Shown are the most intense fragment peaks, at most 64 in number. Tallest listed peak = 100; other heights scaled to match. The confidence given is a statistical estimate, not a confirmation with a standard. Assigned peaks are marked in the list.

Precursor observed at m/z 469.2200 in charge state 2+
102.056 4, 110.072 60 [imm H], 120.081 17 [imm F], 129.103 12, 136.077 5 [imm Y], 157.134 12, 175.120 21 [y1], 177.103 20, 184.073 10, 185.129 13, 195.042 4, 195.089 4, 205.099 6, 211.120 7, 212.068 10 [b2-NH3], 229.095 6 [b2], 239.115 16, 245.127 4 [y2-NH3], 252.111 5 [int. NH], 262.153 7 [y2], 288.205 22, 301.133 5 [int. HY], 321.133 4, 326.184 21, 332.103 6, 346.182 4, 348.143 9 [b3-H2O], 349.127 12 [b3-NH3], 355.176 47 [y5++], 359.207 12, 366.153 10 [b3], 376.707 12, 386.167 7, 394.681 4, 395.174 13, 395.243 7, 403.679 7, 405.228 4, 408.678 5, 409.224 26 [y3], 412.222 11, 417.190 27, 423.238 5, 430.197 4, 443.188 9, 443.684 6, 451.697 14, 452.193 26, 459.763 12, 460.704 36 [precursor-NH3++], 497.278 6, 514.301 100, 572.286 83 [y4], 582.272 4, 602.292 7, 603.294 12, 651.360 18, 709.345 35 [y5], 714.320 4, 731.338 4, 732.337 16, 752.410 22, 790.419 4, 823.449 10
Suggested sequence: NNHYFSR
Confidence in the match: very high
Calculated mass: 936.4202 Da | Mass error: +5.6 ppm | Backbone bonds with an ion: 5 of 6 | Taxon: Acididesulfobacillus acetoxydans | Observed mass: 936.425 Da | Order not fixed by the main ion series: none
Another precursor seems to contribute: LATHPELR, charge 2, m/z 468.77; its peaks: b2 185.129, y2 288.205, b4 423.238, y4 514.301, y5 651.360, y6 752.410, y7 823.449

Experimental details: The sample was obtained from Acididesulfobacillus acetoxydans. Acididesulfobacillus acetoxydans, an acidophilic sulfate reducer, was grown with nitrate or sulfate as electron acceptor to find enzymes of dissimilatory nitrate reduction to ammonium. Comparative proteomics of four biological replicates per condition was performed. The sample: strain: DSM 29876; material: cells; medium: anoxic basal medium with glycerol and yeast extract; time: mid-exponential phase; treatment: nitrate as electron acceptor (20 mM nitrate). Proteins were subjected to digestion with trypsin. Measured on Orbitrap Exploris 480 (HCD).